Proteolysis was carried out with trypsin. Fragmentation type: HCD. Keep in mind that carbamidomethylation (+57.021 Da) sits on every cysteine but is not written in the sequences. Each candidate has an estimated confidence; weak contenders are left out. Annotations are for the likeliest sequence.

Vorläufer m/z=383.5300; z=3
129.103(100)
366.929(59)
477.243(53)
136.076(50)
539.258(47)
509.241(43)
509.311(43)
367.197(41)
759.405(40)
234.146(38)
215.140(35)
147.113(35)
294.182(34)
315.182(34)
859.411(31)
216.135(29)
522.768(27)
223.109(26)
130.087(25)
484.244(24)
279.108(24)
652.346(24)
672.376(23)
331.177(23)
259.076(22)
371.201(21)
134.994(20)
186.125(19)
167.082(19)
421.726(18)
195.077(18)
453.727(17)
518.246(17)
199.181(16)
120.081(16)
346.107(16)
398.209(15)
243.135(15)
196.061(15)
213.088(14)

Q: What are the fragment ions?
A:
147.113 → y1
294.182 → y2
509.311 → y4
672.376 → y5
759.405 → y6
453.727 → y7 2+
518.246 → y8 2+
243.135 → b2
129.103 → y1-H2O
130.087 → y1-NH3
371.201 → y6-H2O 2+
421.726 → y7-CH4SO 2+
509.241 → y8-H2O 2+
215.140 → a2
120.081 → imm F
136.076 → imm Y

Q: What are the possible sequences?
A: LEM(+15.99)SYSKFK - 0.99

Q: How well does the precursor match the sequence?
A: Against the calculated m/z of 383.5267, the error is +8.5 ppm.

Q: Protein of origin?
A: UDP-N-acetylglucosamine--dolichyl-phosphate N-acetylglucosaminephosphotransferase (DPAGT1, Q9H3H5), residues 314 to 322.